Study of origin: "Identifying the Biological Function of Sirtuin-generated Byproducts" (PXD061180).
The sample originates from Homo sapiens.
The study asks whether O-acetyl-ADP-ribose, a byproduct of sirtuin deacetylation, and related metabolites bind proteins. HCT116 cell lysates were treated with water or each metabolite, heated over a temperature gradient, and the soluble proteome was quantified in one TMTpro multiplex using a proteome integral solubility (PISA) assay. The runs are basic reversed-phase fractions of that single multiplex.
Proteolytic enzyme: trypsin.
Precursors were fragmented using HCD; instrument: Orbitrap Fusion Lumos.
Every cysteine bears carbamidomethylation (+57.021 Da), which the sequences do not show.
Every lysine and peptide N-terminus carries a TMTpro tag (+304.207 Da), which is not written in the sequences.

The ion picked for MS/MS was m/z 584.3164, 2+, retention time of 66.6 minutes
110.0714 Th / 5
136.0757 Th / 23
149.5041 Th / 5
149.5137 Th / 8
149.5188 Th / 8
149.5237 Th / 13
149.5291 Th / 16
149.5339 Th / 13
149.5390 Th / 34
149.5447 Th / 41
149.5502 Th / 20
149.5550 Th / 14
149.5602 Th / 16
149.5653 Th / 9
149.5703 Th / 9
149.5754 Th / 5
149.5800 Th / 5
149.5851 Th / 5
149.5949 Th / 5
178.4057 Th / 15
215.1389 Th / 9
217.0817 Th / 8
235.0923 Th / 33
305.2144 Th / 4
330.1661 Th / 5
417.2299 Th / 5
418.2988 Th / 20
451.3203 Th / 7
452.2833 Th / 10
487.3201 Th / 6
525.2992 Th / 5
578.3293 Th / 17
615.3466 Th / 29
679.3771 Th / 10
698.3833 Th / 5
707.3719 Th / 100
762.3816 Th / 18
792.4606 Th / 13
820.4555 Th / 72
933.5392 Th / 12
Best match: LCELLTD
Probability correct: 0.95
Mods: only the fixed ones
Formula: C44[13C]7H87N9[15N]2O17S
Precursor mass error: +0.4 ppm
Intensity explained: 46%
Neutral mass: 1166.618 Da
Interpreted peaks:
110.0714 Th / 5 n/a
136.0757 Th / 23 n/a
149.5041 Th / 5 n/a
149.5137 Th / 8 n/a
149.5188 Th / 8 n/a
149.5237 Th / 13 n/a
149.5291 Th / 16 n/a
149.5339 Th / 13 n/a
149.5390 Th / 34 n/a
149.5447 Th / 41 n/a
149.5502 Th / 20 n/a
149.5550 Th / 14 n/a
149.5602 Th / 16 n/a
149.5653 Th / 9 n/a
149.5703 Th / 9 n/a
149.5754 Th / 5 n/a
149.5800 Th / 5 n/a
149.5851 Th / 5 n/a
149.5949 Th / 5 n/a
178.4057 Th / 15 n/a
215.1389 Th / 9 int LT
217.0817 Th / 8 y2-H2O
235.0923 Th / 33 y2
305.2144 Th / 4 cleaved tag
330.1661 Th / 5 y3-H2O
417.2299 Th / 5 n/a
418.2988 Th / 20 b1
451.3203 Th / 7 n/a
452.2833 Th / 10 n/a
487.3201 Th / 6 n/a
525.2992 Th / 5 n/a
578.3293 Th / 17 b2
615.3466 Th / 29 n/a
679.3771 Th / 10 a3
698.3833 Th / 5 n/a
707.3719 Th / 100 b3
762.3816 Th / 18 n/a
792.4606 Th / 13 a4
820.4555 Th / 72 b4
933.5392 Th / 12 b5